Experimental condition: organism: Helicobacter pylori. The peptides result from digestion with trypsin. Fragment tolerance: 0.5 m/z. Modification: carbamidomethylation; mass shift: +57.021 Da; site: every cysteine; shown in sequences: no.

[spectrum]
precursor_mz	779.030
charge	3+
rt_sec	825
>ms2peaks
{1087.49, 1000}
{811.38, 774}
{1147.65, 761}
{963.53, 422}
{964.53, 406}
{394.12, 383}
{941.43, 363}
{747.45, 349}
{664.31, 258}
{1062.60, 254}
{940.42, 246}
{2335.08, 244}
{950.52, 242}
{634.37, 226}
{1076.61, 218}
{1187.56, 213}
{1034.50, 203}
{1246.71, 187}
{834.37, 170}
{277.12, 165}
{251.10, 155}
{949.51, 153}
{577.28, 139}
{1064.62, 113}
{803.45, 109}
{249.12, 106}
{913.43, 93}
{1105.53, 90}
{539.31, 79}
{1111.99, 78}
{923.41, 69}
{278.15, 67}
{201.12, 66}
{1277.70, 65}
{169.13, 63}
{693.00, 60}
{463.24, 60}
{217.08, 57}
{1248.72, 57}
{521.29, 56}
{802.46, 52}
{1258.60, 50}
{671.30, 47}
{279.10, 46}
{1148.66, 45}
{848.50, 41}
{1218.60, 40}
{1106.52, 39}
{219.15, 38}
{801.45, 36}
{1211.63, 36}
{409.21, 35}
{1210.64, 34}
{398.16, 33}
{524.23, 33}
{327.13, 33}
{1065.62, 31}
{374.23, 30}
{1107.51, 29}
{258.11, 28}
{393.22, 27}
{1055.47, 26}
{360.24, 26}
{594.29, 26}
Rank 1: MSYGNKIMDFTPPTLQDYIT, low, 55%; else something unlisted, low, 45%
Marked peaks:
* 950.52 = y8
* 219.15 = b2
* 277.12 = b5++
* 463.24 = b8++
* 1187.56 = b10
* 594.29 = b10++
* 913.43 = b16++
* 1277.70 = y11-H2O
* 201.12 = b2-H2O
* 664.31 = b6-NH3
* 940.42 = y16-NH3++ or y16-H2O++